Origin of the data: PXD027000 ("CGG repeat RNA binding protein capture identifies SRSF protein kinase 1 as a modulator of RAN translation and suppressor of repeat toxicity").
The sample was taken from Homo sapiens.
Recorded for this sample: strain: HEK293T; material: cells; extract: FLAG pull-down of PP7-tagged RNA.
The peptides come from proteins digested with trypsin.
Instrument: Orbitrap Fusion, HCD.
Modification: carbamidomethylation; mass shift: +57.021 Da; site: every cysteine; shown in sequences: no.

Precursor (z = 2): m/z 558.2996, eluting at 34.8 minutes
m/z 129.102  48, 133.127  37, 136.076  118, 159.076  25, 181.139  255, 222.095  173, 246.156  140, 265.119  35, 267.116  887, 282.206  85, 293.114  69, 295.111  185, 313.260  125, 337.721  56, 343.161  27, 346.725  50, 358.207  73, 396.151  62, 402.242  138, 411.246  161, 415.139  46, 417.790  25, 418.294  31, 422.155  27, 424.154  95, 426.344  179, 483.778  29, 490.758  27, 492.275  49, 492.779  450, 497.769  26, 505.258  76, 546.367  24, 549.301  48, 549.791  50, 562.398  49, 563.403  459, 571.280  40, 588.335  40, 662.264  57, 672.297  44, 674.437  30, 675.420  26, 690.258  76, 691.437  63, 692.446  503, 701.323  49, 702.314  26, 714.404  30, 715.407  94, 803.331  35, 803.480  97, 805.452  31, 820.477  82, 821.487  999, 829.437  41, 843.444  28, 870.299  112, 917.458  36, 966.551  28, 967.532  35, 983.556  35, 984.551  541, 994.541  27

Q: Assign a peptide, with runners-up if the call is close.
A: MYEEHLK(+4.03)R(+6.02)
Confidence in the match: confident, 99%

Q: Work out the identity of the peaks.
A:
  136.076 immonium Y
  181.139 y1
  265.119 int. YE-CO
  267.116 a2
  282.206 y4++
  293.114 int. YE
  295.111 b2
  313.260 y2
  337.721 y5-H2O++
  346.725 y5++
  396.151 int. EEH
  402.242 y6-H2O++
  411.246 y6++
  422.155 int. YEE
  424.154 b3
  426.344 y3
  483.778 y7-H2O++
  492.779 y7++
  549.791 parent-NH3++
  563.403 y4
  662.264 a5
  674.437 y5-H2O
  675.420 y5-NH3
  690.258 b5
  692.446 y5
  803.331 b6
  803.480 y6-H2O
  821.487 y6
  917.458 b7-H2O
  966.551 y7-H2O
  967.532 y7-NH3
  984.551 y7

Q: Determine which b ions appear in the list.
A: b2, b3, b5 and b6.

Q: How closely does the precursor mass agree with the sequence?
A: Against the calculated m/z of 558.2992, the error is +0.7 ppm.

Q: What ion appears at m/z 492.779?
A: The ion y7++ gives the peak at m/z 492.779; it corresponds to the last 7 residues (YEEHLKR), charge 2+.